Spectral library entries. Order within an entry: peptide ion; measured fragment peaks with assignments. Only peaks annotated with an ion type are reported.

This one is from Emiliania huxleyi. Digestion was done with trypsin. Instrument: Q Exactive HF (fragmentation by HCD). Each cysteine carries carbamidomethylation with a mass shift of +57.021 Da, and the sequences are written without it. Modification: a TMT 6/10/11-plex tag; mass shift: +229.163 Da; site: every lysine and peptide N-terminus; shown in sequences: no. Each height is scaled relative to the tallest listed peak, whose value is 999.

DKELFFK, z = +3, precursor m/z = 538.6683
(120.08) 315 [F immonium]
(230.17) 999 [tag ion]
(345.20) 156 [b1]
(351.73) 33 [b2^2+]
(376.28) 352 [y1]
(416.25) 244 [b3^2+]
(472.79) 86 [b4^2+]
(523.34) 131 [y2]
(546.33) 75 [b5^2+]
(635.40) 46 [y6^2+]
(670.41) 75 [y3]
(783.50) 37 [y4]
Conf.: high, 99%

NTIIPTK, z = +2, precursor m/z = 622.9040
(230.17) 999 [tag ion]
(316.22) 58 [a1]
(344.21) 176 [b1]
(376.28) 246 [y1]
(417.27) 93 [a2]
(427.25) 42 [b2-18]
(445.26) 261 [b2]
(477.32) 47 [y2]
(530.35) 75 [a3]
(540.34) 47 [b3-18]
(556.37) 16 [y3-18]
(558.35) 241 [b3]
(574.38) 416 [y3]
(643.43) 28 [a4]
(671.43) 111 [b4]
(687.46) 72 [y4]
Conf.: high, 99%

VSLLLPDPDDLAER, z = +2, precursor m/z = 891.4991
(158.09) 61 [y1-17]
(173.13) 56 [internal SL-28]
(175.12) 397 [y1]
(185.09) 47 [internal PD-28]
(201.09) 49 [internal AE]
(201.12) 76 [internal SL]
(213.09) 106 [internal PD]
(229.12) 45 [internal DL]
(230.17) 999 [tag ion]
(287.14) 37 [y2-17]
(301.24) 224 [a1]
(328.11) 191 [internal DPD]
(329.24) 317 [b1]
(388.28) 52 [a2]
(398.26) 75 [b2-18]
(416.27) 468 [b2]
(488.28) 421 [y4]
(501.36) 144 [a3]
(511.34) 101 [b3-18]
(529.36) 504 [b3]
(603.31) 325 [y5]
(614.44) 80 [a4]
(642.44) 569 [b4]
(755.52) 160 [b5]
(815.39) 447 [y7]
(967.60) 75 [b7]
Conf.: high, 99%